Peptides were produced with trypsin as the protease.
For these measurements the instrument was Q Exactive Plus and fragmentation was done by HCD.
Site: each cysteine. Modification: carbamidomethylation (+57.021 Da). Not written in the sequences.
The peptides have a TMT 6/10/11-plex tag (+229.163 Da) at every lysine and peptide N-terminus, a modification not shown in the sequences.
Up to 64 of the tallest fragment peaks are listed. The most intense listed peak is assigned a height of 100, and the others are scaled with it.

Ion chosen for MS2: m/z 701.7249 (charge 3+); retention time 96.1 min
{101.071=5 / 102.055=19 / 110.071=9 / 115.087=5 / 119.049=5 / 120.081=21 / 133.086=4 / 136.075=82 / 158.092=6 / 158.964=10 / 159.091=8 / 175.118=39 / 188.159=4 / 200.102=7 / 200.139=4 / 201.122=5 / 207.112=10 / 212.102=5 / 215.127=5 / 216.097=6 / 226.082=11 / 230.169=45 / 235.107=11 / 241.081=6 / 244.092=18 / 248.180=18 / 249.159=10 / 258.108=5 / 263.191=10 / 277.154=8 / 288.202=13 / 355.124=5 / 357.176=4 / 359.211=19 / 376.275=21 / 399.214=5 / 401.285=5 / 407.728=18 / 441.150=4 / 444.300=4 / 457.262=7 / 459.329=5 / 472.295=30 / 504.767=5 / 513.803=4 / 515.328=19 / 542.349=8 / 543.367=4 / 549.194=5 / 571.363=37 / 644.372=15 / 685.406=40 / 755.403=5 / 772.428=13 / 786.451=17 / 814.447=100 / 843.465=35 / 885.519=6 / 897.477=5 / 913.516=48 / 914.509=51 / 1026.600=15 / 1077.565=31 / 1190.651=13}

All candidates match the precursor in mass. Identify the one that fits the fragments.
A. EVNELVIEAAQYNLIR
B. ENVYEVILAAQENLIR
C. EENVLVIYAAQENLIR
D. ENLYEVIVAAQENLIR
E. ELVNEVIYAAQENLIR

It is E, ELVNEVIYAAQENLIR.

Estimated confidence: very high
Ion assignments: 101.07 = Q immonium, 102.06 = E immonium, 136.08 = Y immonium, 158.09 = y1-NH3, 175.12 = y1, 200.10 = int AQ, 207.11 = int YA-CO, 216.10 = int NE-CO, 226.08 = int NE-H2O, 230.17 = tag ion, 235.11 = int YA, 244.09 = int NE, 249.16 = int IY-CO, 258.11 = int QE, 277.15 = int IY, 288.20 = y2, 357.18 = int ENL, 359.21 = b1, 401.29 = y3, 444.30 = a2, 472.30 = b2, 515.33 = y4, 543.37 = a3, 571.36 = b3, 644.37 = y5, 685.41 = b4, 755.40 = y6-NH3, 772.43 = y6, 786.45 = a5, 814.45 = b5, 843.47 = y7, 885.52 = a6, 897.48 = y8-NH3, 913.52 = b6, 914.51 = y8, 1026.60 = b7, 1077.57 = y9, 1190.65 = y10